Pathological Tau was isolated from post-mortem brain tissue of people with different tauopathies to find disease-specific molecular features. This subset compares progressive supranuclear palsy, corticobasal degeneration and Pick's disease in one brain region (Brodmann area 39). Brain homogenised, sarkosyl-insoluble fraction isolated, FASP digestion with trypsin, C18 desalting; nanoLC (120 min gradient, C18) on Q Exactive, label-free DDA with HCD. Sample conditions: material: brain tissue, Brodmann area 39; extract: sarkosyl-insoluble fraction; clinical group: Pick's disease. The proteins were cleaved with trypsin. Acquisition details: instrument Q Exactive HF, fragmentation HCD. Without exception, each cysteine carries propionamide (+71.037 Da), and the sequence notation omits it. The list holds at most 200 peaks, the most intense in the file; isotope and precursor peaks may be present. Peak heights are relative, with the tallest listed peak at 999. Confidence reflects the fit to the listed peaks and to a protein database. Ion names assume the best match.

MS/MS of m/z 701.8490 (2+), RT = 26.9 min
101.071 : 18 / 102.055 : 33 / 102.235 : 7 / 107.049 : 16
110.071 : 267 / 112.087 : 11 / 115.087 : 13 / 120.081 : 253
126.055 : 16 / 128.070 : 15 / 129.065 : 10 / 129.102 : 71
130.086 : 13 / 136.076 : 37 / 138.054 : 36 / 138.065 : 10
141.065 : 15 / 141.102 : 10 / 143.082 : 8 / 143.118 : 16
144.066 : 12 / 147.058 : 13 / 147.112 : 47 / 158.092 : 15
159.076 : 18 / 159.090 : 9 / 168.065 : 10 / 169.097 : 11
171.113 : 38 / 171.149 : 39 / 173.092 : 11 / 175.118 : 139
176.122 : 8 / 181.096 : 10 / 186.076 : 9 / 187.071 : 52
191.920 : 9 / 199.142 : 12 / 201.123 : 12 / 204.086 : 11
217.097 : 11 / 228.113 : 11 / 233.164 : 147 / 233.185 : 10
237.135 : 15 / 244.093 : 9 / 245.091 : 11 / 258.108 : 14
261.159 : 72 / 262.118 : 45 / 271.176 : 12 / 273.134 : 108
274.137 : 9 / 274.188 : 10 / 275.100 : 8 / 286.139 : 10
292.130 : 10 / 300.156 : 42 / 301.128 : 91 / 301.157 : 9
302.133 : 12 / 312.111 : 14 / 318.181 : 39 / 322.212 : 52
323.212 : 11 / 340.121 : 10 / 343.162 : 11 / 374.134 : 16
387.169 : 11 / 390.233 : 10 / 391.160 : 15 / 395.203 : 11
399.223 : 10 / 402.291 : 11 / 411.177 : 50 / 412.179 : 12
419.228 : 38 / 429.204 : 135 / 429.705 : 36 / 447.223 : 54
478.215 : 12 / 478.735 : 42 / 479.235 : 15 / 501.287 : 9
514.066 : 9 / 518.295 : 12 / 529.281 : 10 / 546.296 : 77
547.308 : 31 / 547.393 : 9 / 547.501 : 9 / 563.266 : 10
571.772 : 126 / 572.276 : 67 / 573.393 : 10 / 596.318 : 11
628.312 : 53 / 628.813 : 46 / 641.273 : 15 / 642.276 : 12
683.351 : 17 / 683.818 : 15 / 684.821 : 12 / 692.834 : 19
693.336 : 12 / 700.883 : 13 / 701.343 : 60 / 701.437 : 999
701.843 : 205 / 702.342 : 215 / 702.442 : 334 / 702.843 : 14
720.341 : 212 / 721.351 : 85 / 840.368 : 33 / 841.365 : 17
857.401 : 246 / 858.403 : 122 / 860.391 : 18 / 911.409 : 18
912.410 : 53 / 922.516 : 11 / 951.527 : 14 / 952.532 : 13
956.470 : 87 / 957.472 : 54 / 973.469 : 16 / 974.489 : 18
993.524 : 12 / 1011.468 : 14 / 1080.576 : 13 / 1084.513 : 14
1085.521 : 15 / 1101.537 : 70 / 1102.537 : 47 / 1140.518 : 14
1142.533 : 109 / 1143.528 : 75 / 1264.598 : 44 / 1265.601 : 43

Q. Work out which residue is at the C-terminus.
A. It is arginine (R).

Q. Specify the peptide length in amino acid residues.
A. The peptide has 12 residues.

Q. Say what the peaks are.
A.
102.055 → imm. E
110.071 → imm. H
112.087 → imm. R-NH3
120.081 → imm. F
141.065 → internal GT-H2O
143.118 → internal LG-CO
158.092 → y1-NH3+
159.076 → internal GT
171.113 → internal LG
175.118 → y1+
176.122 → y1+ isotope
187.071 → internal GE
233.164 → a2+
237.135 → internal VH
261.159 → b2+
274.188 → y2+
286.139 → internal GEV
300.156 → internal LGE
301.157 → internal LGE isotope
312.111 → internal HC
318.181 → b3+
399.223 → internal LGEV
419.228 → a4+
429.204 → b7++
429.705 → b7++ isotope
447.223 → b4+
478.735 → y8++
479.235 → y8++ isotope
518.295 → a5+
529.281 → y5-NH3+
546.296 → b5+
563.266 → y10-NH3++
571.772 → y10++
572.276 → y10++ isotope
628.312 → y11++
628.813 → y11++ isotope
683.351 → b6+
692.834 → parent-H2O++
693.336 → parent-H2O++ isotope
701.843 → parent++
702.342 → parent++ isotope
702.843 → parent++ 2nd isotope
720.341 → y6+
721.351 → y6+ isotope
840.368 → y7-NH3+
841.365 → y7-NH3+ isotope
857.401 → b7+
858.403 → b7+ isotope
956.470 → y8+
957.472 → y8+ isotope
1085.521 → y9+
1142.533 → y10+
1143.528 → y10+ isotope

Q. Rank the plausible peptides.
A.
1. FLGEVHCGTNVR | 0.99

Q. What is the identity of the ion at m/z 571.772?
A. The ion at m/z 571.772 is y10++, corresponding to the last 10 residues (GEVHCGTNVR), charge 2+.

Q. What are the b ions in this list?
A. b2, b3, b4, b5, b6 and b7.